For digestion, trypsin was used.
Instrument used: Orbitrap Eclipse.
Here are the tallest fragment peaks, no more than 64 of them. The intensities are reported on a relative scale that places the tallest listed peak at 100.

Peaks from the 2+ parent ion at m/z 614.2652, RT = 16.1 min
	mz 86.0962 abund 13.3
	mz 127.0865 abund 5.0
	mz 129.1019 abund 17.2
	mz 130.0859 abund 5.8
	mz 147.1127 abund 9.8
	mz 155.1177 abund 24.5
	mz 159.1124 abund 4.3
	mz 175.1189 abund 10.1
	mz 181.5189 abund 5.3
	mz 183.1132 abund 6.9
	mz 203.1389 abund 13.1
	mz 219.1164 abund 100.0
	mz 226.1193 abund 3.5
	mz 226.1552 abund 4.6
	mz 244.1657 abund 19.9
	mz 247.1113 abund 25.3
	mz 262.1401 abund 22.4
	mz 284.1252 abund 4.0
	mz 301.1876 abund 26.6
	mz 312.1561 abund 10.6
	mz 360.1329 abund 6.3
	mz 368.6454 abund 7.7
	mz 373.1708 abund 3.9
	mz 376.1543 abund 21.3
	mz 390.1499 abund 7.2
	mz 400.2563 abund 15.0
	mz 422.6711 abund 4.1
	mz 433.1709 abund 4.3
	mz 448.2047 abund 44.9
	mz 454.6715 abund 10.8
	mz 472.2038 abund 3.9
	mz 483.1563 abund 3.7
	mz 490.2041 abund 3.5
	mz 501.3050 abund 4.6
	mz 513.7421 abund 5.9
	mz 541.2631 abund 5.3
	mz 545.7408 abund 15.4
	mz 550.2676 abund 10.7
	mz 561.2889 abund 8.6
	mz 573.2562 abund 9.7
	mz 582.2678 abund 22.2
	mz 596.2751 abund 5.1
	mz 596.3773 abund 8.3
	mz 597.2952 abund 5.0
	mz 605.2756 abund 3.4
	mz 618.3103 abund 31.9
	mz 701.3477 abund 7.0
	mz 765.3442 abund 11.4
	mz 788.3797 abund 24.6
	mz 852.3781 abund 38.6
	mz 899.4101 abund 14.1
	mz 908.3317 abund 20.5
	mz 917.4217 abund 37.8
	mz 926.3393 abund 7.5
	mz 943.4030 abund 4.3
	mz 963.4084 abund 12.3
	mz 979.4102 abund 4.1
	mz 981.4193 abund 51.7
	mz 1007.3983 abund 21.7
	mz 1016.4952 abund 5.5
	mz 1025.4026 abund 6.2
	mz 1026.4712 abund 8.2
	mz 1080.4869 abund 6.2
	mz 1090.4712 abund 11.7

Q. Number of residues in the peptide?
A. A total of 11 residues.

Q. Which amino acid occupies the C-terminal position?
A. Lysine (K).

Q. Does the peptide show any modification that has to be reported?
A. Yes. Modification list: oxidation on M1 and oxidation on M5.

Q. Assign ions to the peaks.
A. 147.1127 is y_1+, 262.1401 is y_2+, 448.2047 is y_4+, 561.2889 is y_5+, 618.3103 is y_6+, 765.3442 is y_7+, 852.3781 is y_8+, 981.4193 is y_9+, 1080.4869 is y_10+, 247.1113 is b_2+, 376.1543 is b_3+, 129.1019 is y_1-H2O+, 130.0859 is y_1-NH3+, 373.1708 is y_3-H2O+, 701.3477 is y_7-CH4SO+, 788.3797 is y_8-CH4SO+, 917.4217 is y_9-CH4SO+, 963.4084 is y_9-H2O+, 1016.4952 is y_10-CH4SO+, 183.1132 is b_2-CH4SO+, 312.1561 is b_3-CH4SO+, 219.1164 is a_2+, 582.2678 is parent-CH4SO++, 86.0962 is imm. L/I

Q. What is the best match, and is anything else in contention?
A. M(+15.99)VESM(+15.99)GIGEDK, probability 0.99

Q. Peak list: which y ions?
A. y1, y2, y4, y5, y6, y7, y8, y9 and y10.

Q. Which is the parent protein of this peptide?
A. Thioredoxin domain-containing protein (KIW84_031585, A0A9D4XQW7, Pisum sativum), residues 11 to 21.